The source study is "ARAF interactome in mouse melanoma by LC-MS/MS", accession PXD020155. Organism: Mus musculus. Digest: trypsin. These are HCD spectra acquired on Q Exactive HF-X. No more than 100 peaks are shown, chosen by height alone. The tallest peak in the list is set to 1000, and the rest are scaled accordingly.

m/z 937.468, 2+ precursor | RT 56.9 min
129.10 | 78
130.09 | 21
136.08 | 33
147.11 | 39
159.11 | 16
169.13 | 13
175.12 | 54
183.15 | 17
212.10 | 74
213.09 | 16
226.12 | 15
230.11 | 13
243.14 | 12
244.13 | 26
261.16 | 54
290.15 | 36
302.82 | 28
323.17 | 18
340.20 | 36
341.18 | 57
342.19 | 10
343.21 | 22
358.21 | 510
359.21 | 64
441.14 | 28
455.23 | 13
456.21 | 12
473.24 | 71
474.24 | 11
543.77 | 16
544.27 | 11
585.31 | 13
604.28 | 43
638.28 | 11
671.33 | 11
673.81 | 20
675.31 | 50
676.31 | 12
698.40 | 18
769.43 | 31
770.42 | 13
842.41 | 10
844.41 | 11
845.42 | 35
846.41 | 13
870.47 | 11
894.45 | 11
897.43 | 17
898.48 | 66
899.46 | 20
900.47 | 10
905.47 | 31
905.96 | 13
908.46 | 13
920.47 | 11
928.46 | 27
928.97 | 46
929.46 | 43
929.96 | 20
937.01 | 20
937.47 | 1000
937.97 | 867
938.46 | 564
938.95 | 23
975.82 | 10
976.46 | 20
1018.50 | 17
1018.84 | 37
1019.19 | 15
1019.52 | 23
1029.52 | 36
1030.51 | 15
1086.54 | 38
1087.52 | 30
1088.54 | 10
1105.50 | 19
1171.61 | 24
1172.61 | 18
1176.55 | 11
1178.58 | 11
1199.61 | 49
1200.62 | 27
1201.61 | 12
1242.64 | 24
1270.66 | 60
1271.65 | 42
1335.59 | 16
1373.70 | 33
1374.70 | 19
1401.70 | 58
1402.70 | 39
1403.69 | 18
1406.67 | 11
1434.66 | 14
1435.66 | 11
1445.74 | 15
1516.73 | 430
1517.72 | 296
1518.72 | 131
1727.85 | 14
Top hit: SVRQNLAEMGLAMDPNK, 99%
PTMs: none | Molecular formula: C77H132N24O26S2 | Bonds covered: 14 of 16 | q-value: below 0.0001
Labelled peaks:
  129.10 y1-H2O
  130.09 y1-NH3
  147.11 y1
  159.11 a2
  212.10 int(PN)
  213.09 int(DP)
  243.14 y2-H2O
  244.13 y2-NH3
  261.16 y2
  340.20 y3-H2O
  341.18 y3-NH3
  342.19 y3-NH3 13C
  343.21 b3
  358.21 y3
  359.21 y3 13C
  455.23 y4-H2O
  456.21 y4-NH3
  473.24 y4
  474.24 y4 13C
  543.77 b10++
  544.27 b10++ 13C
  585.31 b5
  604.28 y5
  675.31 y6
  676.31 y6 13C
  698.40 b6
  769.43 b7
  844.41 y15++
  845.42 y8
  898.48 b8
  928.46 precursor-H2O++
  928.97 precursor-H2O++ 13C
  937.47 precursor++
  937.97 precursor++ 13C
  938.46 precursor++ 13C2
  976.46 y9
  1029.52 b9
  1086.54 b10
  1105.50 y10
  1176.55 y11
  1199.61 b11
  1200.62 b11 13C
  1270.66 b12
  1373.70 a13
  1374.70 a13 13C
  1401.70 b13
  1402.70 b13 13C
  1516.73 b14
  1517.72 b14 13C
  1518.72 b14 13C2